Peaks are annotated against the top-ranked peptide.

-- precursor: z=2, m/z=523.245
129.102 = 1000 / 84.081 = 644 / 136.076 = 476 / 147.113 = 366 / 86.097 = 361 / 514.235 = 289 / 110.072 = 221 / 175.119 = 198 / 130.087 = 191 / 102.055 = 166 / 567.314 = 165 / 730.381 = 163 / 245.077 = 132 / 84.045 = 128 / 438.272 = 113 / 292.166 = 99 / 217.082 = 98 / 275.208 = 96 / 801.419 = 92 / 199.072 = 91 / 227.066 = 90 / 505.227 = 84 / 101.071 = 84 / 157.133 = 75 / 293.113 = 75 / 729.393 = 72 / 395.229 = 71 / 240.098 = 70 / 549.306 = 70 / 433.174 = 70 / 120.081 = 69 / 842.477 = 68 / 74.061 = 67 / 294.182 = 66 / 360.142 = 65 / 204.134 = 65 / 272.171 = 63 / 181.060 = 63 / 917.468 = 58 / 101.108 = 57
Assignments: 84.045: E-H2O immonium; 84.081: K-NH3 immonium; 101.108: K immonium; 102.055: a1; 129.102: y1-H2O; 130.087: y1-NH3; 136.076: Y immonium; 147.113: y1; 217.082: a2; 227.066: b2-H2O; 245.077: b2; 275.208: y2; 438.272: y3; 514.235: precursor-H2O 2+; 549.306: y4-H2O; 567.314: y4; 730.381: y5; 801.419: y6
Candidate sequences: {"EDAYEYKK": "99%"}
Share of listed intensity explained: 67%
Cleavages seen: 6 of 7
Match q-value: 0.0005
Protein: U3 small nucleolar ribonucleoprotein protein MPP10 (MPHOSPH10, O00566)
Residues: 449-456
Protein's organism: Homo sapiens
Observed mass: 1044.475 Da
Order taken from the database: E1-D2

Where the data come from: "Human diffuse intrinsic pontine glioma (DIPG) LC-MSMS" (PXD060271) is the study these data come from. Organism of origin: Homo sapiens. The sample: material: cells; extract: anti-Flag immunoprecipitation. The digesting enzyme was trypsin. Mass spectrometer: Q Exactive HF. Fragmentation method: HCD.